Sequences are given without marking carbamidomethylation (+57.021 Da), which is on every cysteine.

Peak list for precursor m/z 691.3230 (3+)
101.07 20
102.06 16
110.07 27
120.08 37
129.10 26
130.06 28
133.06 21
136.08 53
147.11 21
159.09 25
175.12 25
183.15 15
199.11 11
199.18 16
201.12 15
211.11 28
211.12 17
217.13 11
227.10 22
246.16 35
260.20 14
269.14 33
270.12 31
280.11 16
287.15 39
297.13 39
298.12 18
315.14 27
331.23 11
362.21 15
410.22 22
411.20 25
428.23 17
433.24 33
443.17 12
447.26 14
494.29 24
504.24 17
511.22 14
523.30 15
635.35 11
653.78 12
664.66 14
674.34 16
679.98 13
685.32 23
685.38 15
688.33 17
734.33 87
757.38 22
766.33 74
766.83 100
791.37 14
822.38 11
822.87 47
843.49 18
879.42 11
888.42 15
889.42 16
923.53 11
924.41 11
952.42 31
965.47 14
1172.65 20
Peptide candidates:
1. QWILPETDHMM[Oxidation]AVEEAR, 65%
2. QWILPETDHM[Oxidation]MAVEEAR, 30%
The doubt is over which residue is modified.
Protein match: Reticulocalbin-3 (LOC116294961, A0A6P8HQ76) | Residues: 251-267 | Observed mass: 2070.947 Da
Annotated peaks (top candidate):
m/z 766.83: y13^2+i
m/z 734.33: y13-CH4SO^2
m/z 766.33: y13^2
m/z 822.87: y14^2
m/z 287.15: a2
m/z 297.13: b2-H2O
m/z 246.16: y2
m/z 952.42: y8
m/z 110.07: immonium H
m/z 315.14: b2
m/z 175.12: y1
m/z 159.09: immonium W
m/z 685.32: prec-H2O^3
m/z 410.22: b3-H2O
m/z 757.38: y7-CH4SO
m/z 101.07: a1
m/z 298.12: b2-NH3
m/z 428.23: b3
m/z 504.24: y4
m/z 674.34: y6
m/z 102.06: immonium E
m/z 889.42: y8-CH4SO+i
m/z 523.30: b4-H2O
m/z 888.42: y8-CH4SO
m/z 965.47: b8-H2O
m/z 443.17: internal PETD

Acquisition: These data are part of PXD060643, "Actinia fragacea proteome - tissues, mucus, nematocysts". The origin of the sample is Actinia fragacea. Sample conditions: material: nematocysts; extract: SDT buffer protein extract, trypsin digest. The proteins were cleaved with trypsin. Mass spectrometer used: Q Exactive HF.